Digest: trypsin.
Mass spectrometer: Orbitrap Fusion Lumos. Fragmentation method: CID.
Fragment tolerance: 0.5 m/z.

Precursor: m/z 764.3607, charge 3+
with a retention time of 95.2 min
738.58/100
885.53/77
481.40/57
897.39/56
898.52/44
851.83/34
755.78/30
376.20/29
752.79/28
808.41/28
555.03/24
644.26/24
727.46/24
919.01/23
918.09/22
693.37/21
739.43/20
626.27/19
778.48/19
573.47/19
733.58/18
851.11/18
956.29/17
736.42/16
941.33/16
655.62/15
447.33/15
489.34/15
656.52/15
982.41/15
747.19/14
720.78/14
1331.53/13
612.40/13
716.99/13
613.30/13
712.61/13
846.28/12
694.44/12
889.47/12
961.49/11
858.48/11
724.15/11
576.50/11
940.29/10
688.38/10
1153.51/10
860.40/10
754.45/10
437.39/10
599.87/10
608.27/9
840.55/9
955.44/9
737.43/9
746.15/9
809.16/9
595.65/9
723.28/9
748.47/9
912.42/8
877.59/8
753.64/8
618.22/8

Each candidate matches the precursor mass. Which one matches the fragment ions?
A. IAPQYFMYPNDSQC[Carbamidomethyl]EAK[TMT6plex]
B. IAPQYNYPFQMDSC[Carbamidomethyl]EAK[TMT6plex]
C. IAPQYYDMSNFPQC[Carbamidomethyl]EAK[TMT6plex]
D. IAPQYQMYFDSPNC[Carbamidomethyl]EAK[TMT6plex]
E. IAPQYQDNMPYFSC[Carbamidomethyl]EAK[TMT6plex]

Best fit: C
The number of matched b and y ions is 8 for A, 6 for B, 14 for C, 6 for D and 7 for E.

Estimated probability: 0.99
Fragment annotation: 376.20 (y1) | 447.33 (y2) | 481.40 (y6(2+)) | 573.47 (b5) | 576.50 (y3) | 655.62 (y9(2+)) | 720.78 (y10(2+)) | 736.42 (y4 or b6) | 778.48 (y11(2+) or b13(2+)) | 858.48 (b14(2+)) | 941.33 (y13(2+)) | 961.49 (y6) | 982.41 (b8)